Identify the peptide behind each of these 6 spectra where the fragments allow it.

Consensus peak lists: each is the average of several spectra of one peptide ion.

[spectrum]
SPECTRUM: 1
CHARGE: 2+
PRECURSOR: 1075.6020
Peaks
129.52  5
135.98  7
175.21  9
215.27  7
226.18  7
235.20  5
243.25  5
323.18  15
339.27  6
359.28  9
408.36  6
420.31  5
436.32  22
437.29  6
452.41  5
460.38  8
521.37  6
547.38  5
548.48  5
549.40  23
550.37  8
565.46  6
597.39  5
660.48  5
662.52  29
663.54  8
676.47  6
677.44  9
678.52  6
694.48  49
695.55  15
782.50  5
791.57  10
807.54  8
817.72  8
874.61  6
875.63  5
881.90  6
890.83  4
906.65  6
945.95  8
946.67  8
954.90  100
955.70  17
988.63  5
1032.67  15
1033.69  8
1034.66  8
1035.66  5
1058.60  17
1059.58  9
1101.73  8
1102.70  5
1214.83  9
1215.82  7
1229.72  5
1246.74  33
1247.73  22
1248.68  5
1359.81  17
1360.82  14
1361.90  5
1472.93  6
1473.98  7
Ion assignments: 954.90: y17++, 694.48: y6, 1246.74: y11, 1247.73: y11 iso1, 1359.81: y12, 323.18: b3-NH3, 695.55: y6 iso1, 1360.82: y12 iso1, 791.57: b7, 677.44: y6-NH3, 460.38: y4, 807.54: y7, 215.27: a2, 1473.98: y13 iso1, 1472.93: y13, 676.47: y6-H2O, 565.46: b5, 548.48: b5-NH3, 243.25: b2, 597.39: y5, 547.38: b5-H2O, 660.48: b6-H2O, 1229.72: y11-NH3
Peptide candidates:
1) EIPPQLILPDNILPHNAQK [99%]

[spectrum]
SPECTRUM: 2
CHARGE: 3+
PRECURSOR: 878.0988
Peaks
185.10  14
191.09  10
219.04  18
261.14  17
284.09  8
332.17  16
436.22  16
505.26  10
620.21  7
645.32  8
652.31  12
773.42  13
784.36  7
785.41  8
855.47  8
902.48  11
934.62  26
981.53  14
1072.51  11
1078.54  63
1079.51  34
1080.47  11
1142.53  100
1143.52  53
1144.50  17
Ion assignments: 1142.53: y10, 1143.52: y10 iso1, 219.04: b2, 332.17: b3, 1072.51: b11, 902.48: b9, 191.09: a2, 785.41: b16-H2O++, 620.21: b6-NH3
Peptide candidates:
1) AFLASM(ox)PPAVASM(ox)ALPPVDM(ox)SDLPR [60%]

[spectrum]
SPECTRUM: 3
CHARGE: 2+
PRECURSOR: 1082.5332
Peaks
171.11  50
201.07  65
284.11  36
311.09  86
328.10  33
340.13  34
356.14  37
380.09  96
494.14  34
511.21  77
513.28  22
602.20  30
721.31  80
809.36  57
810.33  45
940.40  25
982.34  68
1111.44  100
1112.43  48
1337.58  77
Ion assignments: 1111.44: y9, 311.09: b3-H2O, 721.31: y6, 1337.58: y11, 511.21: b5-H2O, 982.34: y8, 201.07: b2, 809.36: b8-H2O, 1112.43: y9 iso1, 940.40: b9
Peptide candidates:
1) EAQSLLNAIIENFC(cam)IDDAK [90%]

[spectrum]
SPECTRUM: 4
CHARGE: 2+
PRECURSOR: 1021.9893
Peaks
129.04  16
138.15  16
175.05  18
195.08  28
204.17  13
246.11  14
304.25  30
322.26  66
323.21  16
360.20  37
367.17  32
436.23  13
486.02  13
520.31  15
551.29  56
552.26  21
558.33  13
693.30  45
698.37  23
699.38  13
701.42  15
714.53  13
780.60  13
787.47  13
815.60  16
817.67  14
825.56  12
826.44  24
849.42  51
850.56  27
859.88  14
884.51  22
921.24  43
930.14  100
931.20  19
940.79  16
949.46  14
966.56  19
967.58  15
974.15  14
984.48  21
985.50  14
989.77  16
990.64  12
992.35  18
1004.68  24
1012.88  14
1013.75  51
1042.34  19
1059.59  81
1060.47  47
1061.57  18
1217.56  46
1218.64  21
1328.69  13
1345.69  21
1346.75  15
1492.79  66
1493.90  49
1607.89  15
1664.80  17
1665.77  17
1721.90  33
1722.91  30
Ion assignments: 930.14: y18++, 1059.59: y10, 322.26: b3, 1492.79: y14, 551.29: b6, 849.42: y8, 1493.90: y14 iso1, 1060.47: y10 iso1, 1217.56: y12, 693.30: y6, 360.20: y3, 1721.90: y17, 304.25: b3-H2O, 1722.91: y17 iso1, 850.56: y8 iso1, 826.44: b8, 698.37: b7, 1345.69: y13, 984.48: b10, 552.26: b6 iso1, 1218.64: y12 iso1, 966.56: b10-H2O, 175.05: y1, 1664.80: y16, 1607.89: y15, 1346.75: y13 iso1, 1012.88: prec-H2O++, 985.50: b10 iso1, 246.11: y2, 1328.69: y13-NH3, 699.38: b7 iso1, 436.23: b5
Peptide candidates:
1) ALHGGN(deam)FQGTPIGVSMDNAR [99%]

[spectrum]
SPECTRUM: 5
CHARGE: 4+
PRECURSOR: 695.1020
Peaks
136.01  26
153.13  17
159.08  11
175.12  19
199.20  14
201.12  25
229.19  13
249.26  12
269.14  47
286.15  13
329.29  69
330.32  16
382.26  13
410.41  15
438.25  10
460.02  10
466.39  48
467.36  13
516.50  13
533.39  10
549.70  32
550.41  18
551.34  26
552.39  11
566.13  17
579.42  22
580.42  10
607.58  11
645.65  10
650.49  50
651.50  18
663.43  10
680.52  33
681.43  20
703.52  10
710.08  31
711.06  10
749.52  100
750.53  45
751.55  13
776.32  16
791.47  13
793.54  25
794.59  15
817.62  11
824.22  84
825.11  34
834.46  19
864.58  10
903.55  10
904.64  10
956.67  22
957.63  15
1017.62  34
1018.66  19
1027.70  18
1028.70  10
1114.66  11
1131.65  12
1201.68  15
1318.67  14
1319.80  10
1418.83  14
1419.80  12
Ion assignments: 749.52: b8, 824.22: y15++, 329.29: y3, 650.49: b7, 466.39: y4, 750.53: b8 iso1, 680.52: y6, 549.70: y15+++, 710.08: y13++, 551.34: b6, 793.54: y7, 579.42: y5, 956.67: y8, 175.12: y1, 1027.70: y9, 651.50: b7 iso1, 957.63: y8 iso1, 1201.68: y11, 794.59: y7 iso1, 1418.83: y13, 467.36: y4 iso1, 1131.65: b12, 1419.80: y13 iso1, 1114.66: y10, 552.39: b6 iso1, 663.43: y6-NH3, 438.25: b5, 533.39: b6-H2O, 903.55: b10, 1028.70: y9 iso1, 580.42: y5 iso1
Peptide candidates:
1) AGATHLVVPGN(deam)LPMGC(cam)SSAYLTLHPGR [99%]

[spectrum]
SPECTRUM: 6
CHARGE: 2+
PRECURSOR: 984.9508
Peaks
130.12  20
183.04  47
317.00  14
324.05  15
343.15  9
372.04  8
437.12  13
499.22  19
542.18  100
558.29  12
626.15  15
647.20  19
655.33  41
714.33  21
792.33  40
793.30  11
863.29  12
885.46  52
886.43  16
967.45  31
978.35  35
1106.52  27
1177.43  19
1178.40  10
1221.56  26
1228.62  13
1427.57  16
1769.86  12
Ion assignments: 542.18: y4, 885.46: y14++, 183.04: b2-NH3, 655.33: y5, 792.33: y6, 978.35: y7, 1106.52: y8, 1221.56: y9, 714.33: b12++, 130.12: y1-NH3, 1177.43: b10, 499.22: b5-NH3, 647.20: b6, 1427.57: b12, 1769.86: y14, 863.29: b8, 793.30: y6 iso1, 1178.40: b10 iso1
Peptide candidates:
1) AQSDNMTDKWHIYMTK [99%]

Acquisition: Origin (species): Zea mays. MS2 fragmentation method: HCD. Expect fragment mass errors of up to 0.5 m/z.